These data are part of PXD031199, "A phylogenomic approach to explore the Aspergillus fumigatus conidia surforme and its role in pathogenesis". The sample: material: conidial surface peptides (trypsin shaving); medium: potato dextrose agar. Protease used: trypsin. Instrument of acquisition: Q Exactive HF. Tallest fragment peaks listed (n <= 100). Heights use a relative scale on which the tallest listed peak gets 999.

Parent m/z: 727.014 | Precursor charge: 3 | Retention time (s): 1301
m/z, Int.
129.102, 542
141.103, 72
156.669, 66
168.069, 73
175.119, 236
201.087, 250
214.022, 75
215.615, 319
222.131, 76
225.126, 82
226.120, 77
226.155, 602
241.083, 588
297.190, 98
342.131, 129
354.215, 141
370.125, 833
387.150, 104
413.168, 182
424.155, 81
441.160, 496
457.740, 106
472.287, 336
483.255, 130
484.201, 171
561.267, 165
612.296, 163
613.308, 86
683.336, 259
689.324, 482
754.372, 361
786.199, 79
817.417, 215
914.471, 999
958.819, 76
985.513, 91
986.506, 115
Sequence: [Gln->pyro-Glu]-QEEAAPKQEEAAPKQEQER, probability 99%
PTMs: cyclisation to pyroglutamate on the N-terminus | Molecular formula: C90H143N27O36
Annotation:
- 175.12: y1
- 201.09: internal-EA
- 226.16: internal-PK
- 241.08: b2
- 297.19: internal-APK
- 342.13: a3
- 354.22: internal-PKQ
- 370.13: b3
- 387.15: internal-QEE
- 413.17: a4
- 441.16: b4
- 457.74: y7++
- 483.26: internal-PKQE
- 561.27: y4
- 612.30: internal-PKQEE
- 683.34: internal-PKQEEA
- 689.32: y5
- 817.42: y6
- 914.47: y7
- 985.51: y8